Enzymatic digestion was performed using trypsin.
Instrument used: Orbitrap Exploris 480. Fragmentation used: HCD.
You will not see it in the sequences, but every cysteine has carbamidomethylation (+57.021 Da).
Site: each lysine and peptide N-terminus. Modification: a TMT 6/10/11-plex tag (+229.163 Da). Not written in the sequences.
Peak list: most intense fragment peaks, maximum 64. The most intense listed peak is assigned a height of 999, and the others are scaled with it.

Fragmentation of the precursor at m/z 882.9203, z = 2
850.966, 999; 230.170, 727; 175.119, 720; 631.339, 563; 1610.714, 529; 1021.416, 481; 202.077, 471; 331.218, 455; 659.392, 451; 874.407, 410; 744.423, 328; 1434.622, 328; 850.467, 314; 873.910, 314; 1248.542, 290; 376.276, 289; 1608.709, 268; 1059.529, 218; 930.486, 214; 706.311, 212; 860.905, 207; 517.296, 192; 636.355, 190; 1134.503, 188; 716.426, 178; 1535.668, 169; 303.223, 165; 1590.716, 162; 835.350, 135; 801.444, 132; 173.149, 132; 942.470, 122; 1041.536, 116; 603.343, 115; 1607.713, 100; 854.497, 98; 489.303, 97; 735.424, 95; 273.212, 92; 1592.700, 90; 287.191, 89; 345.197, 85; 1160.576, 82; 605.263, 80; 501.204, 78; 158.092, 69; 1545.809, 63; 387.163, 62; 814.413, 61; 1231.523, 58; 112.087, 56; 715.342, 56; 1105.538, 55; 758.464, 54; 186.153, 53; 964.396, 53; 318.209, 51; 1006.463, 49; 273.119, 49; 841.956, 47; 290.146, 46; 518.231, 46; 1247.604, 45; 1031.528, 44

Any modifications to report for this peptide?
Modifications to report: none.

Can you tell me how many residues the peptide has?
Length: 13 residues.

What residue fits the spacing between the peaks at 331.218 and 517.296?
That is a gap of 186.078, so it matches tryptophan (W) (residue mass 186.079).

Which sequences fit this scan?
{"TWNIGEETSNNDR": 0.99}

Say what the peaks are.
immonium R-NH3 112.087, y1-NH3 158.092, y1 175.119, tag ion 230.170, y2-NH3 273.119, y2 290.146, a1 303.223, b1 331.218, y3-NH3 387.163, a2 489.303, y4-NH3 501.204, b2 517.296, y4 518.231, a3 603.343, y5 605.263, b3 631.339, y6 706.311, a4 716.426, b4 744.423, b5 801.444, y7 835.350, precursor-H2O++ 873.910, precursor-NH3++ 874.407, b6 930.486, y8 964.396, y9 1021.416, a7 1031.528, b7 1059.529, y10 1134.503, b8 1160.576, y11-NH3 1231.523, b9 1247.604, y11 1248.542, y12 1434.622, b12 1590.716

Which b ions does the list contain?
b1, b2, b3, b4, b5, b6, b7, b8, b9 and b12.

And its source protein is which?
Type IX secretion system outer membrane channel protein PorV (porV, A0A411DIV8, Chryseobacterium indologenes), residues 375 to 387.

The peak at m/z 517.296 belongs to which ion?
The ion b2 gives the peak at m/z 517.296; it corresponds to the first 2 residues (TW), charge 1+.

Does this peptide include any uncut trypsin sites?
None.